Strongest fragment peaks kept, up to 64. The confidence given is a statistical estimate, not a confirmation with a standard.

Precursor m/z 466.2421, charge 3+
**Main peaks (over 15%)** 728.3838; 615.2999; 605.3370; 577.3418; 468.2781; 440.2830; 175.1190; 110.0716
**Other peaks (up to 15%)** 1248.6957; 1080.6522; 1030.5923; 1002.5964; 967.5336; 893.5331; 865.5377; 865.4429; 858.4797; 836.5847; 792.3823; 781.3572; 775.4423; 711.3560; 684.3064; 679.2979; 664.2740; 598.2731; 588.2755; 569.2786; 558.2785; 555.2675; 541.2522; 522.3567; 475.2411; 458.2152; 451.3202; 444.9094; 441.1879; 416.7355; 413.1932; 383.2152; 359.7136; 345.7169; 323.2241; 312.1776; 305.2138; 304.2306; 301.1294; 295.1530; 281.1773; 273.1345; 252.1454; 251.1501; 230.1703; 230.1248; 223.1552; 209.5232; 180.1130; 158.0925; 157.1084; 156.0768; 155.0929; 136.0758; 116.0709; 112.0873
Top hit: [+304.2071]-YHLGM[+15.9949]YHR
Certainty: 0.99
Modifications: a TMTpro tag on the N-terminus and oxidation on M5; Theoretical neutral mass: 1395.7042 Da; Share of listed intensity explained: 86%; Backbone bonds with an ion: 7 of 7; Order not fixed by the main ion series: none
Fragment assignments: 110.0716 is H immonium; 112.0873 is R-NH3 immonium; 136.0758 is Y immonium; 157.1084 is y1-H2O; 158.0925 is y1-NH3; 175.1190 is y1; 223.1552 is internal-HL-CO; 251.1501 is internal-HL; 273.1345 is internal-YH-CO; 295.1530 is y2-NH3; 301.1294 is internal-YH; 305.2138 is intact tag; 312.1776 is y2; 359.7136 is b3 2+; 440.2830 is a1; 444.9094 is prec-CH4SO 3+; 458.2152 is y3-NH3; 468.2781 is b1; 475.2411 is y3; 558.2785 is y4-CH4SO; 577.3418 is a2; 605.3370 is b2; 615.2999 is y5-CH4SO; 679.2979 is y5; 728.3838 is y6-CH4SO; 775.4423 is b4; 792.3823 is y6; 858.4797 is b5-CH4SO; 865.4429 is y7-CH4SO

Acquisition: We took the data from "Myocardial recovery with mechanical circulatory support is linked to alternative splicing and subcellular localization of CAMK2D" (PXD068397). The biological material was derived from Homo sapiens. The protein sample was treated with trypsin for digestion. MS used: Q Exactive HF-X. The software merged each recognised isotope cluster into one peak at charge 1.